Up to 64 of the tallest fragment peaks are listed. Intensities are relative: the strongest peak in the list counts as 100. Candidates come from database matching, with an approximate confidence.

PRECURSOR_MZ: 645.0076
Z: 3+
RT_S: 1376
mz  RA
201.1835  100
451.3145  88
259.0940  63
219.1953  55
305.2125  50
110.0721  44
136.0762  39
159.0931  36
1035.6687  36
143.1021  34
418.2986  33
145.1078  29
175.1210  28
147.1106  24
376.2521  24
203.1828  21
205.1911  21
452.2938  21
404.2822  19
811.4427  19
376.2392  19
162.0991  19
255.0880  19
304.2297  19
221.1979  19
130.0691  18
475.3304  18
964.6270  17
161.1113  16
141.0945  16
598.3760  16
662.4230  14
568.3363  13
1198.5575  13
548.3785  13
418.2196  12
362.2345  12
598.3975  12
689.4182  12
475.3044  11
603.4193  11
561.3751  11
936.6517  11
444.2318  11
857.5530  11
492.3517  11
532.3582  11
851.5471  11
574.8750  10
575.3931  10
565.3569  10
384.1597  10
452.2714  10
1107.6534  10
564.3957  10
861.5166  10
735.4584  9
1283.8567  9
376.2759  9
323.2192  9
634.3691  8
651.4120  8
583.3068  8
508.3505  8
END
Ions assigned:
- y1+ +K[iTRAQ8plex], 451.3145
- y2+ +F, 598.3760
- y3+ +H, 735.4584
- b4+, 811.4427
- b7+ +EEE, 1198.5575
- imm H, 110.0721
- whole tag, 305.2125
Shortlist:
1. [iTRAQ8plex]-FMLDEEEHFK[iTRAQ8plex], probability 0.90
Mods: an iTRAQ 8-plex tag on the N-terminus and an iTRAQ 8-plex tag on K10
Molecular formula: C74[13C]14H133N19[15N]2O25S
Theoretical neutral mass: 1931.9913 Da
Share of listed intensity explained: 18%
Bonds covered: 4 of 9
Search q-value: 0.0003
Taxon: Arachis hypogaea
Observed mass: 1932.001 Da

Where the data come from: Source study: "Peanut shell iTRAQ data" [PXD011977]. Taxon: Arachis hypogaea. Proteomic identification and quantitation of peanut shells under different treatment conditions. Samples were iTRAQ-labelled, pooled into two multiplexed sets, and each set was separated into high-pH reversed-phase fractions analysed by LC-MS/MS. Recorded for this sample: run type: fraction series; material: shell; extract: high-pH reversed-phase peptide fraction; itraq channels: mixed treatment conditions. Enzyme used for proteolysis: trypsin. Which instrument? TripleTOF 5600.